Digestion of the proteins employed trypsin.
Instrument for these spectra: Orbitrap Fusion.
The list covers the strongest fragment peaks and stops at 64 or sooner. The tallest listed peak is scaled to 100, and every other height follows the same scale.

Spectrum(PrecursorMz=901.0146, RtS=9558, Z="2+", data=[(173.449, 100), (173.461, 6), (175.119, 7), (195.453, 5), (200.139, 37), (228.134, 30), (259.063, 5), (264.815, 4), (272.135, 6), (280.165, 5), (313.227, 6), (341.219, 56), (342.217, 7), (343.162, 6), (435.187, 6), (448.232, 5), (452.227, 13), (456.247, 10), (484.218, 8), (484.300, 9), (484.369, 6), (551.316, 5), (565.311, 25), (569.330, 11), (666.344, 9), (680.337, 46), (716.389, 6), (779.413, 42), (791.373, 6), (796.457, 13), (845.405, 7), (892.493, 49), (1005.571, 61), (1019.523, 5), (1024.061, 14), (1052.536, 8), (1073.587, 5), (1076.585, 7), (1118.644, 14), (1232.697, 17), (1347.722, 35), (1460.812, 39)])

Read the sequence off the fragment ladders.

Neutral mass 1800.015 Da (precursor m/z 901.0146, 2+).

y ions: C-terminus first, starting mass water plus a proton (19.018):
y1 175.119: +156.101 = R
y3 452.227: +277.108 = a gap, perhaps N + Y
y4 565.311: +113.084 = L/I
y5 680.337: +115.026 = D
y6 779.413: +99.076 = V
y7 892.493: +113.080 = L/I
y8 1005.571: +113.078 = L/I
y9 1118.644: +113.073 = L/I
y10 1232.697: +114.053 = N
y11 1347.722: +115.025 = D
y12 1460.812: +113.090 = L/I
Step from the final y ion to the whole peptide (MH+): 340.21 = an unresolved gap

b ladder from the N-terminus, baseline proton = 1.007:
b2 228.134: +227.127 = a gap, perhaps A + R, or L/I + N, or Q + V
b3 341.219: +113.085 = L/I
b5 569.330: +228.111 = a gap, perhaps D + L/I, or E + V, or M + P
b7 796.457: +227.127 = a gap, perhaps A + R, or L/I + N, or Q + V

What the steps support is (227.127 Da)LLDNLLLVDL(277.108 Da)R; they leave the rest open. Leu and Ile weigh the same, so both are written L.

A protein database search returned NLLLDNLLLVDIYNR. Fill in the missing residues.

227.127: NL, 227.127 by calculation
277.108: YN, 277.106 by calculation
Calculated mass 1800.015 Da; observed 1800.015 Da.

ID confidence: 99%
Assigned peaks:
ion	m/z
y1	175.12
y3	452.23
y4	565.31
y5	680.34
y6	779.41
y7	892.49
y8	1005.57
y9	1118.64
y10	1232.70
y11	1347.72
y12	1460.81
b2	228.13
b3	341.22
b5	569.33
b7	796.46
y2-NH3	272.14
b5-H2O	551.32
b6-NH3	666.34
a2	200.14
a3	313.23
int(LDN)	343.16
int(LLDN)	456.25